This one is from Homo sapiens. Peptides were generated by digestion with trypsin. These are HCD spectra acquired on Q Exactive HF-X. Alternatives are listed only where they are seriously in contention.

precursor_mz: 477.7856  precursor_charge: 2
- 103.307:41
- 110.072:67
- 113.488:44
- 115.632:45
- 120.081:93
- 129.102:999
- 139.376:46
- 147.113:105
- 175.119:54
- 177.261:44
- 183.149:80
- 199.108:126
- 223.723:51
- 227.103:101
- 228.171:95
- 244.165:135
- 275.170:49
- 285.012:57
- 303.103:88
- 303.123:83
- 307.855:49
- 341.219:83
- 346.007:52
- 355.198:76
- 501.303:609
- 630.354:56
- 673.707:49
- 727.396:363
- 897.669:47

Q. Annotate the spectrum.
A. 147.113 -> y1+ +K | 501.303 -> y5+ | 727.396 -> y7+ +PE | 228.171 -> b2+ +KV | 129.102 -> y1-H2O+ | 355.198 -> y7-H2O++

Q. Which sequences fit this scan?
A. KVPEPGSIK (0.99)

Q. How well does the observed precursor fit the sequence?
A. theoretical_mz=477.7846; error=+2.2 ppm.

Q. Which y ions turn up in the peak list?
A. y1, y5 and y7.

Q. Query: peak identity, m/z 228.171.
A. m/z 228.171 = b2+; the first 2 residues (KV), charge 1+.

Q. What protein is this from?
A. Small proline-rich protein 3 (SPRR3, Q9UBC9), residues 108 to 116.